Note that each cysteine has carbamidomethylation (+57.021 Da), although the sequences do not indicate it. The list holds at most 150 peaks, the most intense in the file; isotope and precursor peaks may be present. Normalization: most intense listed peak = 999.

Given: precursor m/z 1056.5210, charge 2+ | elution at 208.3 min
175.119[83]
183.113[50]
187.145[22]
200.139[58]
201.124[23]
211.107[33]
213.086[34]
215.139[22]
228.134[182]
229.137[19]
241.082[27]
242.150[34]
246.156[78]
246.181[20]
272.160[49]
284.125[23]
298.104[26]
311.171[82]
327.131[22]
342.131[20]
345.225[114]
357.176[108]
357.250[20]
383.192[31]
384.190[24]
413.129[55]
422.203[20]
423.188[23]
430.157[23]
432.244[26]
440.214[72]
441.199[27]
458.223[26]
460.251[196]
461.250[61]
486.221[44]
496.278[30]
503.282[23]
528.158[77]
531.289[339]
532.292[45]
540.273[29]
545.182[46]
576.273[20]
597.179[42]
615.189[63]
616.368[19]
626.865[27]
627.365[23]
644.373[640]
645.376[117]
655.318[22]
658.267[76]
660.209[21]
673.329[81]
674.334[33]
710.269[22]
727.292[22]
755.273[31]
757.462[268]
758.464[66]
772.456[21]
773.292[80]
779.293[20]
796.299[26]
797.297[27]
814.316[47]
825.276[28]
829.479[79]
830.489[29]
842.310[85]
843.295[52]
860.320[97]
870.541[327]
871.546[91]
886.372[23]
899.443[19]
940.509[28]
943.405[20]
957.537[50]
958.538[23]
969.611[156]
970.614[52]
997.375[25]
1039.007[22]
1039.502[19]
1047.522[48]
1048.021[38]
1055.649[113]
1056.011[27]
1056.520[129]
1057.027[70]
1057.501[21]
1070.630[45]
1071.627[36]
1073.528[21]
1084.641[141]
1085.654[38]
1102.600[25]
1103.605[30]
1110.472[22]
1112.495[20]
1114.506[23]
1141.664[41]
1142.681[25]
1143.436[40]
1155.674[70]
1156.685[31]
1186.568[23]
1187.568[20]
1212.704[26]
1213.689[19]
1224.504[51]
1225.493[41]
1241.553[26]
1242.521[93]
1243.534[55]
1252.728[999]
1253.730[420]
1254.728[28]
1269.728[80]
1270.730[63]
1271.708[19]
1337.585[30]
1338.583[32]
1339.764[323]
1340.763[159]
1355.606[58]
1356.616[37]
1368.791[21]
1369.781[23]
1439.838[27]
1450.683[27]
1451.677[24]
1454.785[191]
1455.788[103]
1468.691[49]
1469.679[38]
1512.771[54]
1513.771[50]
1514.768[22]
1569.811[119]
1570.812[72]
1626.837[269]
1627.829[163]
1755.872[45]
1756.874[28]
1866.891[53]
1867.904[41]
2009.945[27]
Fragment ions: 175.119 is y1 +R | 246.156 is y2 +A | 345.225 is y3 +V | 460.251 is y4 +D | 531.289 is y5 +A | 644.373 is y6 +L | 757.462 is y7 +I | 870.541 is y8 +L | 969.611 is y9 +V | 1084.641 is y10 +D | 1155.674 is y11 +A | 1252.728 is y12 +P | 626.865 is y12(2+) | 1339.764 is y13 +S | 1454.785 is y14 +D | 1569.811 is y15 +D | 1626.837 is y16 +G | 1755.872 is y17 +E | 228.134 is b2 +LN | 357.176 is b3 +T[Formyl] | 486.221 is b4 +E | 658.267 is b6 +GD | 773.292 is b7 +D | 860.320 is b8 +S | 1143.436 is b11 +PAD | 1242.521 is b12 +V | 1355.606 is b13 +L | 1468.691 is b14 +I | 1866.891 is b18 | 211.107 is b2-17 | 842.310 is b8-18 | 843.295 is b8-17 | 1224.504 is b12-18 | 1337.585 is b13-18 | 1338.583 is b13-17 | 1450.683 is b14-18 | 200.139 is a2 | 458.223 is a4 | 1047.522 is parent-18(2+) | 1056.520 is parent(2+) | 284.125 is int(PAD) | 383.192 is int(PADV) | 430.157 is int(NT[Formyl]EG) | 496.278 is int(PADVL) | 229.137 is b2 iso1 | 461.250 is y4 iso1 | 532.292 is y5 iso1 | 627.365 is y12(2+) iso1 | 645.376 is y6 iso1 | 758.464 is y7 iso1 | 871.546 is y8 iso1 | 970.614 is y9 iso1 | 1048.021 is parent-18(2+) iso1 | 1057.027 is parent(2+) iso1 | 1085.654 is y10 iso1 | 1156.685 is y11 iso1 | 1243.534 is b12 iso1 | 1253.730 is y12 iso1 | 1254.728 is y12 iso2 | 1340.763 is y13 iso1 | 1356.616 is b13 iso1 | 1451.677 is b14-18 iso1 | 1455.788 is y14 iso1 | 1570.812 is y15 iso1 | 1627.829 is y16 iso1 | 1756.874 is y17 iso1 | 1867.904 is b18 iso1
Proposed peptides: {"LNT[Formyl]EGDDSPADVLILADVAR": "strong, 90%"}
Chemical formula: C89H146N24O35
Calculated mass: 2111.0382 Da
Mass error: -5.1 ppm
Matched intensity: 74%
Bond coverage: 18 of 19
Measured neutral mass: 2111.027 Da

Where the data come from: The sample: organism: Synechococcus; treatment: cyanophage infection. Proteolytic enzyme: trypsin. These are HCD spectra acquired on Q Exactive.